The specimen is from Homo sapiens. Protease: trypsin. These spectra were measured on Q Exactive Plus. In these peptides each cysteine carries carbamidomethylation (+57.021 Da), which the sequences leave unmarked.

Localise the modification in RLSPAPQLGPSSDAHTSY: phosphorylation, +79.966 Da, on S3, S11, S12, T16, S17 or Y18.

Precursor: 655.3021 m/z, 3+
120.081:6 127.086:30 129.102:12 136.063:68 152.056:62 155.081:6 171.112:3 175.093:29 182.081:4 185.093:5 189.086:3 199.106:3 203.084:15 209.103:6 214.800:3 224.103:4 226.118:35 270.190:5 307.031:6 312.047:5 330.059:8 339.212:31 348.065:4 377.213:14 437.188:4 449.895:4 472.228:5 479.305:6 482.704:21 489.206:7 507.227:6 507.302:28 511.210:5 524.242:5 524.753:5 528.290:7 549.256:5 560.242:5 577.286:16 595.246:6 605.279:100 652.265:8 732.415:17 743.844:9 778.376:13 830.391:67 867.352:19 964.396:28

Judged by b5 at 605.279, b7 at 830.391 and y9 at 964.396, the fit is to S3 and not to S11. It is S3, and not S12, that fits b5 at 605.279, b7 at 830.391 and y9 at 964.396. For b5 at 605.279, b7 at 830.391 and y9 at 964.396, S3 gives a match and placement on T16 gives none. The modification sits at S3, so the peptide is RLS(+79.97)PAPQLGPSSDAHTSY.

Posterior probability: 99%
Marked peaks:
182.081: y1
507.227: y4
867.352: y8
964.396: y9
482.704: y9^2
511.210: y10^2
270.190: b2
437.188: b3
605.279: b5
830.391: b7
489.206: y4-18
560.242: y5-18
127.086: b2-17^2
339.212: b3-98
507.302: b5-98
732.415: b7-98
577.286: a5
155.081: GP internal
171.112: LG internal
185.093: PS internal
189.086: TS internal
209.103: AH internal
226.118: PQ internal
595.246: PSSDAH internal